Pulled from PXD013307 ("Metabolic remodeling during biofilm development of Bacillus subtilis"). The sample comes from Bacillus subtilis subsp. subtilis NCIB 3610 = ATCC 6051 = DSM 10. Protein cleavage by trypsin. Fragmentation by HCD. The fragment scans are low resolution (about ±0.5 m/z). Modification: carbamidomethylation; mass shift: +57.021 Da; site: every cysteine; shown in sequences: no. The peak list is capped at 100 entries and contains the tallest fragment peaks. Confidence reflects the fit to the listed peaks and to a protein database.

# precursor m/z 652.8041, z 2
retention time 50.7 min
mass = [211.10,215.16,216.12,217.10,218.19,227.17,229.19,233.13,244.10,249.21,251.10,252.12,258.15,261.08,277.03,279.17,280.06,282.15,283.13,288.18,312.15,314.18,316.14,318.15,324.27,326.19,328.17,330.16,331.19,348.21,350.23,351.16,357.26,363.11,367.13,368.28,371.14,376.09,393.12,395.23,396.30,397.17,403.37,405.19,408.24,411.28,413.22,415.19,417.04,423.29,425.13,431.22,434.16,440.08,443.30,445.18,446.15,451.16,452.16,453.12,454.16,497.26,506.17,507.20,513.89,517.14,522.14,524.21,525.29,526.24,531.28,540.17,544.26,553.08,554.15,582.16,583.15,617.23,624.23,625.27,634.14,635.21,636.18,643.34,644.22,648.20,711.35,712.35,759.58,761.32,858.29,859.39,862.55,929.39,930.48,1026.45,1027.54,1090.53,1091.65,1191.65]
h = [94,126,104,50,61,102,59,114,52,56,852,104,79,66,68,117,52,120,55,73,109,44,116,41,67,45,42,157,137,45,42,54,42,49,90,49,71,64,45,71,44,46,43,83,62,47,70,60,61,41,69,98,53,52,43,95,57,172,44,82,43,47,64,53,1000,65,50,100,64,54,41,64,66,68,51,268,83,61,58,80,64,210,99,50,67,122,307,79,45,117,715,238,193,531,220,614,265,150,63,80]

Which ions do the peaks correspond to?
- y2, 288.18
- y3, 451.16
- y4, 582.16
- y5, 711.35
- y6, 858.29
- y7, 929.39
- y8, 1026.45
- y8(2+), 513.89
- b2, 279.17
- b3, 376.09
- y3-17, 434.16
- b2-18, 261.08
- a2, 251.10
- a3, 348.21
- y3 M+1, 452.16
- y4 M+1, 583.15
- y5 M+1, 712.35
- y6 M+1, 859.39
- y7 M+1, 930.48
- y8 M+1, 1027.54

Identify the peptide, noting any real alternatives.
  DYPAFEMYLR	0.99